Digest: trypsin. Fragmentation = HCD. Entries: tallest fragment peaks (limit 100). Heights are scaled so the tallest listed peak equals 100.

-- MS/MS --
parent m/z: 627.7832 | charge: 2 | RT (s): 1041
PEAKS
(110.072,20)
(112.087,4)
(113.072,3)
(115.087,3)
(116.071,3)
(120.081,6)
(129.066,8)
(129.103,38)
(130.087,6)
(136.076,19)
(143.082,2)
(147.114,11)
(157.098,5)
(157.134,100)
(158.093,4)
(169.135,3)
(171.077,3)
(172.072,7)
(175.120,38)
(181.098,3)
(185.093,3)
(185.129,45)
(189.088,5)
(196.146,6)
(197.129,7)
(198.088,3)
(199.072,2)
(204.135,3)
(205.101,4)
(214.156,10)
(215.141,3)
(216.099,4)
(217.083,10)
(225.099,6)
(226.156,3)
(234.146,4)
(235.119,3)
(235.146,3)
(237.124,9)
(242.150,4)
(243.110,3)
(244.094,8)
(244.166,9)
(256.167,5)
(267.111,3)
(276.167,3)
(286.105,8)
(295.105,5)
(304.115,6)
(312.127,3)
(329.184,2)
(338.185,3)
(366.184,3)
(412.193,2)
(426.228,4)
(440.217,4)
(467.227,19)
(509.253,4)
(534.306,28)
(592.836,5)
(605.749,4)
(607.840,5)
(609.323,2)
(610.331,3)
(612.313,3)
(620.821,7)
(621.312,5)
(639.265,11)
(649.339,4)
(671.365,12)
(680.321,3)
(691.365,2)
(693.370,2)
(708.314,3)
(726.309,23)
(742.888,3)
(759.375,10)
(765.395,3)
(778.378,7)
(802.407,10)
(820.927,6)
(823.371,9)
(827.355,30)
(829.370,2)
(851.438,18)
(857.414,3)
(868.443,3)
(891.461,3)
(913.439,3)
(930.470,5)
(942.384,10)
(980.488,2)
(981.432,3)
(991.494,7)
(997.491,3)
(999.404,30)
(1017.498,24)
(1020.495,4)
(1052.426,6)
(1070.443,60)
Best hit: AIAGDTSGDYER (99%)
Molecular formula: C51H79N15O22
Theoretical neutral mass: 1253.5524 Da
Intensity explained: 49%
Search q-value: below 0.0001
Order not fixed by the main ion series: A1-I2, S7-D9, Y10-E11
Peak identities: 157.134 is a2, 1070.443 is y10, 185.129 is b2, 175.120 is y1, 999.404 is y9, 827.355 is y7, 726.309 is y6, 136.076 is imm. Y, 467.227 is y3, 217.083 is internal DT, 942.384 is y8, 129.066 is internal AG, 244.094 is internal AGD, 286.105 is internal DTS-18, 304.115 is internal DTS, 1052.426 is y10-18, 189.088 is internal TS, 256.167 is b3, 158.093 is y1-17, 242.150 is internal IAG, 112.087 is imm. R-17, 171.077 is internal TS-18, 199.072 is internal DT-18